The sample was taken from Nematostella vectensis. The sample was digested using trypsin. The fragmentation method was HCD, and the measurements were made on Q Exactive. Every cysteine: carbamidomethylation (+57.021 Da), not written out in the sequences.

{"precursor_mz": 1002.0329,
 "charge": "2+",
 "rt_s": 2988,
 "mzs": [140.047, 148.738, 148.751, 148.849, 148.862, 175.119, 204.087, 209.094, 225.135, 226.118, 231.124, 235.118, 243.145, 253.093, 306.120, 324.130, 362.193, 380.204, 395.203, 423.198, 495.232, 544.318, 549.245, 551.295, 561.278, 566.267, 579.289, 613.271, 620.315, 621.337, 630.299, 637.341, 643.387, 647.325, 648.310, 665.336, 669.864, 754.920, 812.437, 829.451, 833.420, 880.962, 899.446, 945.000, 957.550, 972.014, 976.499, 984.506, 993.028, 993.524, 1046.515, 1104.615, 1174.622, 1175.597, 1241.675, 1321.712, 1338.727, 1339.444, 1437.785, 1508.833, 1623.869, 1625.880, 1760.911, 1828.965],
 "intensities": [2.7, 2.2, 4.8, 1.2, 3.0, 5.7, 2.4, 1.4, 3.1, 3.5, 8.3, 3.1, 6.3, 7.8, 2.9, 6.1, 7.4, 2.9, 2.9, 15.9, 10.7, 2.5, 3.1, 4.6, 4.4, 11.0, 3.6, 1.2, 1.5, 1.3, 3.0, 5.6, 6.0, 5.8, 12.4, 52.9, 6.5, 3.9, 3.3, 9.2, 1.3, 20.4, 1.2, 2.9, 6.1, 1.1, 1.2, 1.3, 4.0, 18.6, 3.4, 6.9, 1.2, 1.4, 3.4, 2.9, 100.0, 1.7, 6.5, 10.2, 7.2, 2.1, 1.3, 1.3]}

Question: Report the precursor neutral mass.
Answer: The calculation (m/z − 1.00728) × 2 returns 2002.051 Da.

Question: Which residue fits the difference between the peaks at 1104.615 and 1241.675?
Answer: Here the gap is 137.060, a match for histidine (H) with its residue mass of 137.059.

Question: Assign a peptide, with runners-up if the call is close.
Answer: NKHDAVPHFKGEVGQLAR (prob. 99%)

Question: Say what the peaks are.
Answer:
175.119 y1
544.318 y5
643.387 y6
829.451 y8
957.550 y9
1104.615 y10
1241.675 y11
621.337 y11^2
1338.727 y12
669.864 y12^2
1437.785 y13
1508.833 y14
754.920 y14^2
1623.869 y15
812.437 y15^2
1760.911 y16
880.962 y16^2
945.000 y17^2
243.145 b2
380.204 b3
495.232 b4
566.267 b5
665.336 b6
899.446 b8
1046.515 b9
1174.622 b10
1321.712 y12-NH3
225.135 b2-H2O
226.118 b2-NH3
362.193 b3-H2O
549.245 b5-NH3
647.325 b6-H2O
648.310 b6-NH3
579.289 b10-NH3^2
637.341 a6
993.028 parent-H2O^2
993.524 parent-NH3^2
235.118 internal PH
253.093 internal HD
324.130 internal HDA
423.198 internal HDAV

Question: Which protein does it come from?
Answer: phosphoenolpyruvate carboxykinase (GTP) (NEMVEDRAFT_v1g166171, A7S417), residues 94 to 111.

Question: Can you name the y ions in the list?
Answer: y1, y5, y6, y8, y9, y10, y11, y12, y13, y14, y15, y16 and y17.

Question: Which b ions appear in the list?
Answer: b2, b3, b4, b5, b6, b8, b9 and b10.

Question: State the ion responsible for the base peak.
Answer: The peak at m/z 1338.727 is assigned to y12, which represents the last 12 residues (PHFKGEVGQLAR), charge 1+.